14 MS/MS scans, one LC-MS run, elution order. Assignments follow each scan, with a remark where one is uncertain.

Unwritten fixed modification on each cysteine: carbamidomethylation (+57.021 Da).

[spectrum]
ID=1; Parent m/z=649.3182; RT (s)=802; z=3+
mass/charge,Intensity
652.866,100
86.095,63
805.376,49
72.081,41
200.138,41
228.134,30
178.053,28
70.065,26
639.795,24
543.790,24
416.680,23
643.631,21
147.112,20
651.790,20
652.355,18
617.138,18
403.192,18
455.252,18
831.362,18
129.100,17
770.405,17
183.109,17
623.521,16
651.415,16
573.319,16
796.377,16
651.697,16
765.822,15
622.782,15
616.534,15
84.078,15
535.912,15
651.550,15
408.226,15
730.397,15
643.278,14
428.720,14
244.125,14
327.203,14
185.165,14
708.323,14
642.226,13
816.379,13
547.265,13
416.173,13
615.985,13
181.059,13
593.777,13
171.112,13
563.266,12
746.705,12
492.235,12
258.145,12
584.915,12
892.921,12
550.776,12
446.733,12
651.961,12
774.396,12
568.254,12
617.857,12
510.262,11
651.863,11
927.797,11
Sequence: NLEQLGATVTNPGGSGTSSR (0.60)
Annotated peaks: 70.065 -> Imm-P; 72.081 -> Imm-V; 86.095 -> Imm-L/I; 200.138 -> a2; 228.134 -> b2; 403.192 -> y9 2+; 708.323 -> y8; 805.376 -> y9

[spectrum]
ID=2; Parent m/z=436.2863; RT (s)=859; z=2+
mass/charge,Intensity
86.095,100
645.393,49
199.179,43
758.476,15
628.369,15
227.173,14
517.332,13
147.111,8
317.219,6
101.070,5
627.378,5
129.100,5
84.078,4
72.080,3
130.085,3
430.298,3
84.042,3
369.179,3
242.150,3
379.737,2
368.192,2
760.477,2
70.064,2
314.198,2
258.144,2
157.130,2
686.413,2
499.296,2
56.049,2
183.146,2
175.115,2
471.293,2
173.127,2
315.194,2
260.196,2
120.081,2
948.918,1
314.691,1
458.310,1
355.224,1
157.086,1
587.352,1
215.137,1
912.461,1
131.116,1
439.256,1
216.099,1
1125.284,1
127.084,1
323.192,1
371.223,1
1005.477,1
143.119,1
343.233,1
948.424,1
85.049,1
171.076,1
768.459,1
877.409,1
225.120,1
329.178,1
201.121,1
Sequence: LLQSLGLK (0.99)
Monoisotopic mass: 870.5539 Da; Matched intensity: 83%; Order not fixed by the main ion series: none
Annotated peaks: 86.095 -> Imm-L/I; 101.070 -> Imm-Q; 129.100 -> y1-H2O; 130.085 -> y1-NH3; 147.111 -> y1; 173.127 -> internal-SL-CO; 199.179 -> a2; 201.121 -> internal-SL; 216.099 -> internal-QS; 227.173 -> b2; 242.150 -> internal-LQ; 258.144 -> internal-SLG; 260.196 -> y2; 314.198 -> y6-H2O 2+; 314.691 -> y6-NH3 2+; 317.219 -> y3; 329.178 -> internal-LQS; 371.223 -> y7-NH3 2+; 379.737 -> y7 2+; 430.298 -> y4; 517.332 -> y5; 627.378 -> y6-H2O; 628.369 -> y6-NH3; 645.393 -> y6; 758.476 -> y7

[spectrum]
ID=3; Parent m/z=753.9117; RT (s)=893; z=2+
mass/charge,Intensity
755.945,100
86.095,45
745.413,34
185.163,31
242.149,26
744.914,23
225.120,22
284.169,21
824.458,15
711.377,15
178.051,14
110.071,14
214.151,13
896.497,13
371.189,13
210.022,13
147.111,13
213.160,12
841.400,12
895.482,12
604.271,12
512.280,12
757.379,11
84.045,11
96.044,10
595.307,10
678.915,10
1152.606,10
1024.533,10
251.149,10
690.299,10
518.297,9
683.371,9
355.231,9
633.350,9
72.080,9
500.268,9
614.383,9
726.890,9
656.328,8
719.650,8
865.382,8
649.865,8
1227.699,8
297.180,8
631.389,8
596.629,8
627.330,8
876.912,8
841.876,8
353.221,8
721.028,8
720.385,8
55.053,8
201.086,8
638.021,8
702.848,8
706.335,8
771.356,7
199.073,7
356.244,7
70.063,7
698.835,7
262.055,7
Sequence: QLLQEALAQDLHK (0.99)
Monoisotopic mass: 1505.8202 Da; Matched intensity: 41%; Order not fixed by the main ion series: Q1-L2, A8-Q9, D10-L11
Annotated peaks: 84.045 -> Imm-E-H2O; 86.095 -> Imm-L/I; 110.071 -> Imm-H; 147.111 -> y1; 214.151 -> a2; 225.120 -> b2-NH3; 242.149 -> b2; 284.169 -> y2; 355.231 -> b3; 371.189 -> internal-LQE; 512.280 -> y4; 595.307 -> b5-NH3; 633.350 -> y11 2+; 683.371 -> b6; 711.377 -> y6; 744.914 -> p-H2O 2+; 745.413 -> p-NH3 2+; 824.458 -> y7; 895.482 -> y8; 1024.533 -> y9; 1152.606 -> y10

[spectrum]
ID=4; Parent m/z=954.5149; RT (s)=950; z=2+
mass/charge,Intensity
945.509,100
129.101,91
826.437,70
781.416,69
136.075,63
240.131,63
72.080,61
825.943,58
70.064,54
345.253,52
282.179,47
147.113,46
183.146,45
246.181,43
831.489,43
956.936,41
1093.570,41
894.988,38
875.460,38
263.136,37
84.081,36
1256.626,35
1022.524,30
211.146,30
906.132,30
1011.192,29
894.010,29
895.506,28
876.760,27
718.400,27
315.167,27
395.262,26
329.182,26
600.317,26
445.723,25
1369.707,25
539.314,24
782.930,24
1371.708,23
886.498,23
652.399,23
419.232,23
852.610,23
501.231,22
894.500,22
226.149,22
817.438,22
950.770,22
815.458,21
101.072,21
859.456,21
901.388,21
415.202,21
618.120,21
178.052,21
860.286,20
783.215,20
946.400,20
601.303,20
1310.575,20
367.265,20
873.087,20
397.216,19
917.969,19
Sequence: EKPLALYAFSNNSQVVK (0.99)
Monoisotopic mass: 1907.0153 Da; Matched intensity: 50%; Order not fixed by the main ion series: E1-K2, P3-A5, S10-Q14
Annotated peaks: 70.064 -> Imm-P; 72.080 -> Imm-V; 84.081 -> Imm-K-NH3; 101.072 -> Imm-Q; 129.101 -> y1-H2O; 136.075 -> Imm-Y; 147.113 -> y1; 240.131 -> b2-H2O; 246.181 -> y2; 282.179 -> internal-PLA; 315.167 -> internal-SQV; 345.253 -> y3; 395.262 -> internal-PLAL; 539.314 -> b5; 652.399 -> b6; 815.458 -> b7; 817.438 -> y15-NH3 2+; 825.943 -> y15 2+; 875.460 -> y8; 886.498 -> b8; 945.509 -> p-H2O 2+; 1022.524 -> y9; 1093.570 -> y10; 1256.626 -> y11; 1369.707 -> y12

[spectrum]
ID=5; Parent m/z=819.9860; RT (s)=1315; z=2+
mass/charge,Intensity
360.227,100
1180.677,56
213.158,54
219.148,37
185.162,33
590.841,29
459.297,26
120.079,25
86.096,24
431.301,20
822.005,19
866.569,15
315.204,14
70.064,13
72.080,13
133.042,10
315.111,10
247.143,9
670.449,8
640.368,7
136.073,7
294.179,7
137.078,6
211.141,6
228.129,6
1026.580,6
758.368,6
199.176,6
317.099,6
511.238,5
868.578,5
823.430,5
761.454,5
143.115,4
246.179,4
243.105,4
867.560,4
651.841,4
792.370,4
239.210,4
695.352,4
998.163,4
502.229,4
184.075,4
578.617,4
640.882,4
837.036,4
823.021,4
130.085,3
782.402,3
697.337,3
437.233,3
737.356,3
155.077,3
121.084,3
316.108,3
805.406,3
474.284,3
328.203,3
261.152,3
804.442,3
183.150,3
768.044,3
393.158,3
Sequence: IVFVPGCPVPLTIVK (0.90)
Monoisotopic mass: 1637.9579 Da; Matched intensity: 72%; Order not fixed by the main ion series: I1-V2, P5-C7, P8-V9, P10-I13, V14-K15
Annotated peaks: 70.064 -> Imm-P; 72.080 -> Imm-V; 86.096 -> Imm-L/I; 120.079 -> Imm-F; 121.084 -> Imm-F isotope; 130.085 -> y1-NH3; 133.042 -> Imm-C(cam); 185.162 -> a2; 213.158 -> b2; 219.148 -> internal-VF-CO; 246.179 -> y2; 247.143 -> internal-VF; 294.179 -> internal-PVP; 315.111 -> internal-PGC; 360.227 -> b3; 431.301 -> a4; 459.297 -> b4; 590.841 -> y11 2+; 640.368 -> y12 2+; 670.449 -> y6; 866.569 -> y8; 1180.677 -> y11

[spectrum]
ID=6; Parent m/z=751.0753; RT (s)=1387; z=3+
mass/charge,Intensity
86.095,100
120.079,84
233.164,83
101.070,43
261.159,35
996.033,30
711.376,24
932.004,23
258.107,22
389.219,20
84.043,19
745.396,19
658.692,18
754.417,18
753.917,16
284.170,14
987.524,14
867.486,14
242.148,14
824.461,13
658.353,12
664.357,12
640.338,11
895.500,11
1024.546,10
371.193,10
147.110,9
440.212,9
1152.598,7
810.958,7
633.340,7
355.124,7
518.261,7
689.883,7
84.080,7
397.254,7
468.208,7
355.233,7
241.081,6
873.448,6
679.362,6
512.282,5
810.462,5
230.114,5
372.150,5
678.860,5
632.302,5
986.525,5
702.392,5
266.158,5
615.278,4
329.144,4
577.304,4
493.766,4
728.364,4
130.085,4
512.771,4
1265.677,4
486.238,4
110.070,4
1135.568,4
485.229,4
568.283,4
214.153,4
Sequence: FLQENIQLLQEALAQDLHK (0.99)
Monoisotopic mass: 2250.2008 Da; Matched intensity: 88%; Order not fixed by the main ion series: F1-L2, H18-K19
Annotated peaks: 84.043 -> Imm-E-H2O; 84.080 -> Imm-K-NH3; 86.095 -> Imm-L/I; 101.070 -> Imm-Q; 110.070 -> Imm-H; 120.079 -> Imm-F; 130.085 -> y1-NH3; 214.153 -> internal-LQ-CO; 230.114 -> internal-QE-CO; 233.164 -> a2; 242.148 -> internal-LQ; 258.107 -> internal-QE; 261.159 -> b2; 284.170 -> y2; 329.144 -> internal-QEA; 355.233 -> internal-IQL; 371.193 -> internal-LQE; 372.150 -> internal-QEN; 389.219 -> b3; 397.254 -> y3; 512.282 -> y4; 512.771 -> y9 2+; 518.261 -> b4; 568.283 -> y10-NH3 2+; 615.278 -> b5-NH3; 632.302 -> b5; 633.340 -> y11 2+; 640.338 -> y5; 664.357 -> y17 3+; 689.883 -> y12 2+; 711.376 -> y6; 728.364 -> b6-NH3; 745.396 -> b6; 753.917 -> y13 2+; 754.417 -> y13 2+ isotope; 810.462 -> y14 2+; 810.958 -> y14 2+ isotope; 824.461 -> y7; 867.486 -> y15 2+; 873.448 -> b7; 895.500 -> y8; 932.004 -> y16 2+; 986.525 -> b8; 987.524 -> y17-NH3 2+; 996.033 -> y17 2+; 1024.546 -> y9; 1135.568 -> y10-NH3; 1152.598 -> y10; 1265.677 -> y11

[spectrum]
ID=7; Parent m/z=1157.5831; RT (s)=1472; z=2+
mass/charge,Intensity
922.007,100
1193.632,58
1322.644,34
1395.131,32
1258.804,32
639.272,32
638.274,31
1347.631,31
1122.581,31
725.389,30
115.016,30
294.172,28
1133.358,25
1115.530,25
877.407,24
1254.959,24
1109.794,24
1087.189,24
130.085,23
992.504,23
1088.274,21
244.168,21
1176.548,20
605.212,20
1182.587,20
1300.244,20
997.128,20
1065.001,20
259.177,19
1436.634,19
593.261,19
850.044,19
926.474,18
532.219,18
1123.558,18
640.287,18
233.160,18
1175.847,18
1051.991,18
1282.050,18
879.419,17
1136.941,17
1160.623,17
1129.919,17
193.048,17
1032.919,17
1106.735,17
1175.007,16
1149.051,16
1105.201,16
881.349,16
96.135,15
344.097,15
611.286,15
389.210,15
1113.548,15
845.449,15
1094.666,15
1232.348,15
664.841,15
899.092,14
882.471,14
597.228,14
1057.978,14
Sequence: FVEDFIQIEPIGSGGFGQVFK (0.90)
Monoisotopic mass: 2313.1681 Da; Matched intensity: 18%; Order not fixed by the main ion series: F1-F5, I6-Q7, P10-G12, S13-G15, F16-K21
Annotated peaks: 130.085 -> y1-NH3; 638.274 -> b5; 725.389 -> y6; 879.419 -> b7; 926.474 -> y9; 992.504 -> b8; 1149.051 -> p-NH3 2+; 1193.632 -> y12; 1322.644 -> y13

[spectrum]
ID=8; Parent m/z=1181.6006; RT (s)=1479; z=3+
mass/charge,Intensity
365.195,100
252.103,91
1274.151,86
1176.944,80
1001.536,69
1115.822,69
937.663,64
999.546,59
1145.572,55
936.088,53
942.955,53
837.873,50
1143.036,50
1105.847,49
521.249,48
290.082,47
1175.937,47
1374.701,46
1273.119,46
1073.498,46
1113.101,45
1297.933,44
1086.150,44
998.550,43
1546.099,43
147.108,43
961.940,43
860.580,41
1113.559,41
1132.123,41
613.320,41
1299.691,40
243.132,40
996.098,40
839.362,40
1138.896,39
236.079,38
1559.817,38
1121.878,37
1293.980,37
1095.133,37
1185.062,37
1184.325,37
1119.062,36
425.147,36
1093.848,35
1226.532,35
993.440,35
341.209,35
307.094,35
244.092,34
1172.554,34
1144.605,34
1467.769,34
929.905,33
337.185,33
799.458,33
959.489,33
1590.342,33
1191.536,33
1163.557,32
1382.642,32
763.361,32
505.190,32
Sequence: NHLEDSLSLGRPLLIEDVGEELDPALDNVLEK (0.60)
Annotated peaks: 365.195 -> b3; 942.955 -> y17 2+; 998.550 -> y9; 1001.536 -> b18 2+; 1113.559 -> y10; 1175.937 -> p-NH3 3+; 1273.119 -> b23 2+; 1467.769 -> y27 2+

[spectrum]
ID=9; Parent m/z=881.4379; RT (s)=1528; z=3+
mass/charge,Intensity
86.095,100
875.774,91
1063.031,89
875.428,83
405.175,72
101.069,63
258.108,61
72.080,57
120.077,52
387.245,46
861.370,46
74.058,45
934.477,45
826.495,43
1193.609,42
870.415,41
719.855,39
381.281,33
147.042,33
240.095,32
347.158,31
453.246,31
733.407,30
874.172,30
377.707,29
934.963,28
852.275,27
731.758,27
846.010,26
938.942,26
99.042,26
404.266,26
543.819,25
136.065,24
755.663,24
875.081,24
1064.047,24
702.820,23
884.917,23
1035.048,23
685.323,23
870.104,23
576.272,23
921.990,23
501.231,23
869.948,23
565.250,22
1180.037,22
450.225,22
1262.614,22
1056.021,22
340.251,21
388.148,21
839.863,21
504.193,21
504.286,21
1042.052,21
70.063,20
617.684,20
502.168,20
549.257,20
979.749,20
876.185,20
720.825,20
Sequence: QEFLGSLEGFVNTLSSAEESLKEK (0.90)
Monoisotopic mass: 2641.3123 Da; Matched intensity: 37%; Order not fixed by the main ion series: Q1-E2, G5-L7, G9-E18, E19-K24
Annotated peaks: 72.080 -> Imm-V; 86.095 -> Imm-L/I; 101.069 -> a1; 240.095 -> b2-H2O; 258.108 -> b2; 388.148 -> b3-NH3; 405.175 -> b3; 501.231 -> b4-NH3; 733.407 -> y6; 869.948 -> y16 2+; 875.428 -> p-H2O 3+; 875.774 -> p-NH3 3+; 934.477 -> y17 2+; 1063.031 -> y20 2+

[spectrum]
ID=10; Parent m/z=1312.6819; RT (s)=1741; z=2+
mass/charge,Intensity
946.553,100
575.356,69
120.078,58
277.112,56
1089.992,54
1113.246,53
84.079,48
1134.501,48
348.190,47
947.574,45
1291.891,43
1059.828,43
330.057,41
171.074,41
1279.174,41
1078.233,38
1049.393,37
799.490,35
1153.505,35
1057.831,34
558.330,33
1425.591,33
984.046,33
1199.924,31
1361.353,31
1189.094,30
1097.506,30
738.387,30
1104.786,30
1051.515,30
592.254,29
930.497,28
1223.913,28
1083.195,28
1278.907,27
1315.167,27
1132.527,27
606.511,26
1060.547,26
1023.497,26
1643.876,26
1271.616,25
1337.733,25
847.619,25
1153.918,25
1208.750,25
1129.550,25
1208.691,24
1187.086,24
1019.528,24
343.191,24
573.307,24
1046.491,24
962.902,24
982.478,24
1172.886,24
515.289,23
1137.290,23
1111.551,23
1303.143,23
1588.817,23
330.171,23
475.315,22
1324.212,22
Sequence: FELFSLSGTFGTEYVFPEVLLTK (0.90)
Monoisotopic mass: 2623.3462 Da; Matched intensity: 12%; Order not fixed by the main ion series: F1-T9, G11-T12, Y14-V15, P17-K23
Annotated peaks: 799.490 -> y7; 946.553 -> y8; 982.478 -> b9; 1111.551 -> b10-H2O; 1129.550 -> b10; 1208.691 -> y10; 1337.733 -> y11

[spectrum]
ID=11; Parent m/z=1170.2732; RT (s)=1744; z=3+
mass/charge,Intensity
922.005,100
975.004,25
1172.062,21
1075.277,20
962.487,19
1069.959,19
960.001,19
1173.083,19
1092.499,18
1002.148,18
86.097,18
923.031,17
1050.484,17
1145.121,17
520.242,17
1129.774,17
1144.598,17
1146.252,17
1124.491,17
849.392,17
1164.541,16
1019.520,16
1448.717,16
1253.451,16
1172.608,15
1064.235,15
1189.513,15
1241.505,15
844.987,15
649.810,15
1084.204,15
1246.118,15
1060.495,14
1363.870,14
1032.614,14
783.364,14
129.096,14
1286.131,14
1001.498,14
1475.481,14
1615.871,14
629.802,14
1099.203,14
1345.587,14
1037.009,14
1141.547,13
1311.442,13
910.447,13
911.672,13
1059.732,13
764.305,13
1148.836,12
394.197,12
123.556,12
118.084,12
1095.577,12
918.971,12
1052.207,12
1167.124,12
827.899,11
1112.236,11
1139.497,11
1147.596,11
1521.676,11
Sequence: FAAAATQQHTASQYFVLLIITDGVITDLDETR (0.60)
Annotated peaks: 86.097 -> Imm-L/I; 520.242 -> y4; 849.392 -> y7; 962.487 -> y8; 975.004 -> b18 2+

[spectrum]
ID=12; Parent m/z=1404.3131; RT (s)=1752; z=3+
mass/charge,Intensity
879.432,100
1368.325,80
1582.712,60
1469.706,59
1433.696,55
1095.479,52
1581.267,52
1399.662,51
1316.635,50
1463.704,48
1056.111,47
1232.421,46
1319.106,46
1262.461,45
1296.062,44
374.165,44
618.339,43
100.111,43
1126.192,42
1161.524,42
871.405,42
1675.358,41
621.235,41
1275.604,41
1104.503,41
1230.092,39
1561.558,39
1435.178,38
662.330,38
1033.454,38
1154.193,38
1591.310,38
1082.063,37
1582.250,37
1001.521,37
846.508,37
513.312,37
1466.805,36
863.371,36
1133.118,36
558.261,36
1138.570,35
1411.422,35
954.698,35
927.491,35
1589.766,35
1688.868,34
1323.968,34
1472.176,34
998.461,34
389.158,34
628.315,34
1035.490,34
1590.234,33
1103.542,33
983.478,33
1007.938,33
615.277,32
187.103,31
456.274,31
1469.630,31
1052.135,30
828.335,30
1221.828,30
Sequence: LDCPFETAVQLAAYNLQAELGDYDLAEHSPELVSEFR (0.60)
Annotated peaks: 863.371 -> b7; 1033.454 -> b9; 1161.524 -> b10; 1316.635 -> y23 2+; 1399.662 -> b13-NH3; 1433.696 -> y25 2+; 1581.267 -> y28-NH3 2+; 1589.766 -> y28 2+

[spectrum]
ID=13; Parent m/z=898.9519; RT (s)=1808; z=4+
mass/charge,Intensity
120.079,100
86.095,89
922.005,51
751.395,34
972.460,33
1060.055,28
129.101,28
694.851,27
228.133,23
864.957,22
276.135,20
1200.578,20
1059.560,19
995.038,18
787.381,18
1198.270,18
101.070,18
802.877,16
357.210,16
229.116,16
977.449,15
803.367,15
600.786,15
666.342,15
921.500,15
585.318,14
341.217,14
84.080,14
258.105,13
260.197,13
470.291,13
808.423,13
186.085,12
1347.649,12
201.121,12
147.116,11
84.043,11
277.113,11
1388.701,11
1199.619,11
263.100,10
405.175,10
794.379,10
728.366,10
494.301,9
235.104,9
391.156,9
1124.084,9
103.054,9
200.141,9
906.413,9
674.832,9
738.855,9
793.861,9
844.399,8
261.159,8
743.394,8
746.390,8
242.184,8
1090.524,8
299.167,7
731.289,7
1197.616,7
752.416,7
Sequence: KLDLDSDGQLDFQEFLNLIGGLAIACHDSFIK (0.99)
Monoisotopic mass: 3591.7919 Da; Matched intensity: 77%; Protein match: Protein S100-A11 (S100A11, P31950); Position in protein: 64-95; Order not fixed by the main ion series: K1-L2, S6-D7, L10-D11, N17-L18, G21-A23, H27-D28, S29-F30, I31-K32
Annotated peaks: 84.080 -> Imm-K-NH3; 86.095 -> Imm-L/I; 101.070 -> Imm-Q; 120.079 -> Imm-F; 129.101 -> y1-H2O; 186.085 -> internal-GQ; 200.141 -> internal-LN-CO; 228.133 -> internal-LN; 229.116 -> internal-LD; 242.184 -> b2; 260.197 -> y2; 261.159 -> internal-FL; 263.100 -> internal-DF; 276.135 -> internal-FQ; 341.217 -> internal-LNL; 357.210 -> b3; 405.175 -> internal-FQE; 470.291 -> b4; 494.301 -> y4; 585.318 -> b5; 600.786 -> b11 2+; 666.342 -> y12 2+; 694.851 -> y13 2+; 728.366 -> y6-H2O; 746.390 -> y6; 751.395 -> y14 2+; 787.381 -> b7; 793.861 -> b14-H2O 2+; 802.877 -> b14 2+; 844.399 -> b8; 864.957 -> y16 2+; 906.413 -> y7; 921.500 -> y17 2+; 972.460 -> b9; 977.449 -> y8; 995.038 -> y18 2+; 1059.560 -> y19 2+; 1060.055 -> y19 2+ isotope; 1090.524 -> y9; 1198.270 -> p 3+; 1200.578 -> b11; 1347.649 -> b12; 1388.701 -> y13

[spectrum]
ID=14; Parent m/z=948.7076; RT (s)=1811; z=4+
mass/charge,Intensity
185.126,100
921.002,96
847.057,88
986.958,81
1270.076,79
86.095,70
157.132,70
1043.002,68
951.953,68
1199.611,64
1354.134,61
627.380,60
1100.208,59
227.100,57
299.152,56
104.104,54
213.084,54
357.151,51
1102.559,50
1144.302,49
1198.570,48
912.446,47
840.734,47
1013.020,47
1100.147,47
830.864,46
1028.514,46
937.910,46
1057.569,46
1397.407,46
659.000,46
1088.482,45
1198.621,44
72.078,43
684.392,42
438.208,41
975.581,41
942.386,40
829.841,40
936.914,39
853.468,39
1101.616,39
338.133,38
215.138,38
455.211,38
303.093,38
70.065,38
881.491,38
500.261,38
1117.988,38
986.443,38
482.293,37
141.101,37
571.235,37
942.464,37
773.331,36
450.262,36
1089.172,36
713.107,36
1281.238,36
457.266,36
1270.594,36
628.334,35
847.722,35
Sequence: AIETLVGLLTDQPEEVLVNVVGALGECCQEHENR (0.60)
Annotated peaks: 70.065 -> Imm-P; 72.078 -> Imm-V; 86.095 -> Imm-L/I; 157.132 -> a2; 185.126 -> b2; 627.380 -> b6; 684.392 -> b7; 829.841 -> y14 2+

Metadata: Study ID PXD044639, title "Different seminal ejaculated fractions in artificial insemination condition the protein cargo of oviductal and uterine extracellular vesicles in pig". Source organism: Sus scrofa domesticus. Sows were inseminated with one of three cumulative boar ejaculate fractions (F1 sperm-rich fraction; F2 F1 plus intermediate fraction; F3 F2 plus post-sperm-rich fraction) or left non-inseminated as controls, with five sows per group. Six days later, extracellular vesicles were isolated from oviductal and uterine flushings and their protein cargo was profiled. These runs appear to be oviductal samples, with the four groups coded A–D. Experimental condition: strain: Large White x Landrace crossbred sows; time: day 6 after onset of estrus or insemination; method: Agilent 6550 Q-TOF, reversed-phase C18, positive ESI, auto MS/MS. Digest: trypsin. The spectra were recorded with CID fragmentation.